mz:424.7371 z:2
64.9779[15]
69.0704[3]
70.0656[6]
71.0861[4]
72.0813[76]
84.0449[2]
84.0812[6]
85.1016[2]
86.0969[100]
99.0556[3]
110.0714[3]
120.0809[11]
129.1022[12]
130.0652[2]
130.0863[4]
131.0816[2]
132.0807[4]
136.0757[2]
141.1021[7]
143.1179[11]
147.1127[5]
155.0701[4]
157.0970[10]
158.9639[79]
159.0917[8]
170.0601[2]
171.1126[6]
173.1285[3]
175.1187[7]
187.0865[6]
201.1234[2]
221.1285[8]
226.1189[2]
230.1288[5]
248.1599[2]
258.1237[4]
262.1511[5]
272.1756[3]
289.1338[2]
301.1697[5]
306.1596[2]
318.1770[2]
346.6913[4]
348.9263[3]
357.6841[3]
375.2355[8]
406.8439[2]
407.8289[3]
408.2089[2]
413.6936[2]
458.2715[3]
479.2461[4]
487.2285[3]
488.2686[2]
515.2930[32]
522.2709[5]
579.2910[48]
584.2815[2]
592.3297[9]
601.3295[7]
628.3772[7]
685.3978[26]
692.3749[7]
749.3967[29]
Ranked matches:
1. VGIGM(+15.99)ISR (near certain, 99%)
Calculated monoisotopic mass: 847.4586 Da | Mass error: +1.3 ppm | Cleavages seen: 7 of 7 | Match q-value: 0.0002 | Organism: Nitrososphaera viennensis
Peak identities:
64.9779[15] = ?
69.0704[3] = ?
70.0656[6] = ?
71.0861[4] = ?
72.0813[76] = immonium V
84.0449[2] = ?
84.0812[6] = ?
85.1016[2] = ?
86.0969[100] = immonium L/I
99.0556[3] = ?
110.0714[3] = ?
120.0809[11] = ?
129.1022[12] = a2
130.0652[2] = ?
130.0863[4] = ?
131.0816[2] = ?
132.0807[4] = ?
136.0757[2] = ?
141.1021[7] = ?
143.1179[11] = internal GI-CO
147.1127[5] = ?
155.0701[4] = ?
157.0970[10] = b2
158.9639[79] = ?
159.0917[8] = ?
170.0601[2] = ?
171.1126[6] = internal GI
173.1285[3] = internal IS-CO
175.1187[7] = y1
187.0865[6] = ?
201.1234[2] = internal IS
221.1285[8] = ?
226.1189[2] = ?
230.1288[5] = ?
248.1599[2] = ?
258.1237[4] = ?
262.1511[5] = y2
272.1756[3] = ?
289.1338[2] = ?
301.1697[5] = ?
306.1596[2] = ?
318.1770[2] = ?
346.6913[4] = y6(2+)
348.9263[3] = ?
357.6841[3] = ?
375.2355[8] = y3
406.8439[2] = ?
407.8289[3] = ?
408.2089[2] = ?
413.6936[2] = ?
458.2715[3] = y4-CH4SO
479.2461[4] = ?
487.2285[3] = ?
488.2686[2] = ?
515.2930[32] = y5-CH4SO
522.2709[5] = y4
579.2910[48] = y5
584.2815[2] = ?
592.3297[9] = ?
601.3295[7] = ?
628.3772[7] = y6-CH4SO
685.3978[26] = y7-CH4SO
692.3749[7] = y6
749.3967[29] = y7

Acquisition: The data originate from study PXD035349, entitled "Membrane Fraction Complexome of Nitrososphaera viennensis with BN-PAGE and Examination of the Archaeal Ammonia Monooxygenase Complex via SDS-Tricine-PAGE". The sample was obtained from Nitrososphaera viennensis EN76. The study characterises the membrane protein complexes of the ammonia-oxidizing archaeon Nitrososphaera viennensis to determine the subunit composition of the ammonia monooxygenase (AMO) complex. Membrane proteins from bioreactor-grown cells were separated by blue native PAGE, and gel bands were analysed by proteomics. The main AMO band was further resolved by SDS-Tricine-PAGE, and an AmoC band was digested with trypsin, chymotrypsin or GluC to distinguish AmoC homologs. Sample conditions: strain: EN76; material: membrane fraction; medium: freshwater medium with ammonium chloride and pyruvate; setting: continuous bioreactor culture; extract: n-dodecyl-beta-D-maltoside solubilised membrane proteins, gel bands. The protein sample was treated with trypsin for digestion. Instrument = Q Exactive HF. These are deconvoluted peaks, so an ion of higher charge, the precursor included, can appear at its 1+ m/z.